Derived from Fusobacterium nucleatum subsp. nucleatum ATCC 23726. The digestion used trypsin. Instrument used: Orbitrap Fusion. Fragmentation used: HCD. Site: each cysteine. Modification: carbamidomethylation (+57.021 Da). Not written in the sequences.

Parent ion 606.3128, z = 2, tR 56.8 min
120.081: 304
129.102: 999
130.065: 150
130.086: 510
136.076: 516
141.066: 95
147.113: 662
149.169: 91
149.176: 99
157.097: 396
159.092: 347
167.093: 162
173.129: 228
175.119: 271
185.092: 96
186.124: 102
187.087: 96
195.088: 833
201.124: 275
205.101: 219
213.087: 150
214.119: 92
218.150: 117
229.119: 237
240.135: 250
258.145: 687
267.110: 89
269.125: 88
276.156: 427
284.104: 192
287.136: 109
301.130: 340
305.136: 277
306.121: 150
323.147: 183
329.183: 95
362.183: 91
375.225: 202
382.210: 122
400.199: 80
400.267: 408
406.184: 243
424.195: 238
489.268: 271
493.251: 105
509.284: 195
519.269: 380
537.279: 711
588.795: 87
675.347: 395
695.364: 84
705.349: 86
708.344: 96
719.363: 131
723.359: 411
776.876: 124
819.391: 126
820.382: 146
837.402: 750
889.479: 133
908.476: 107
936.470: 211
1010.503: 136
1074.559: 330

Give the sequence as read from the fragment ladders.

Neutral mass 1210.611 Da (precursor m/z 606.3128, 2+).

y series, reading in from the C-terminus, initial value water plus a proton (19.018):
y1 147.113: +128.095 = K
y2 276.156: +129.043 = E
y3 375.225: +99.069 = V
y4 489.268: +114.043 = N
y5 675.347: +186.079 = W
y7 889.479: +214.132 = a gap consistent with L/I + T
y9 1074.559: +185.080 = a gap consistent with A + N, or G + Q
MH+ minus the last y ion: 137.06 = H

b ladder, starting at 1.007 for a proton, read from the N-terminus:
b2 195.088: +194.081 = a gap consistent with G + H
b3 323.147: +128.059 = Q
b4 424.195: +101.048 = T
b5 537.279: +113.084 = L/I
b6 723.359: +186.080 = W
b7 837.402: +114.043 = N
b8 936.470: +99.068 = V
Beyond the last b ion, up to the whole peptide (MH+, less water): 257.14 = a gap consistent with E + K, or R + T

Joining the ladders at b 195.088 and y 1074.559: 57.02 = G

It matches HGQTIWNVEK, which is 1210.609 Da by calculation. Telling L from I takes more than these masses.

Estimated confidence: secure
Peak labels: y(1) = 147.113 | y(2) = 276.156 | y(3) = 375.225 | y(4) = 489.268 | y(5) = 675.347 | y(7) = 889.479 | y(9) = 1074.559 | b(2) = 195.088 | b(3) = 323.147 | b(4) = 424.195 | b(5) = 537.279 | b(6) = 723.359 | b(6)++ = 362.183 | b(7) = 837.402 | b(8) = 936.470 | y(1)-H2O = 129.102 | y(1)-NH3 = 130.086 | y(2)-H2O = 258.145 | b(3)-H2O = 305.136 | b(3)-NH3 = 306.121 | b(4)-H2O = 406.184 | b(5)-H2O = 519.269 | b(6)-H2O = 705.349 | b(7)-H2O = 819.391 | b(7)-NH3 = 820.382 | a(2) = 167.093 | a(5) = 509.284 | a(6) = 695.364 | a(8) = 908.476 | int. NV-CO = 186.124 | int. VE-CO = 201.124 | int. NV = 214.119 | int. VE = 229.119 | int. GQT-H2O = 269.125 | int. GQT = 287.136 | int. WN = 301.130 | int. WNV = 400.199 | W immonium = 159.092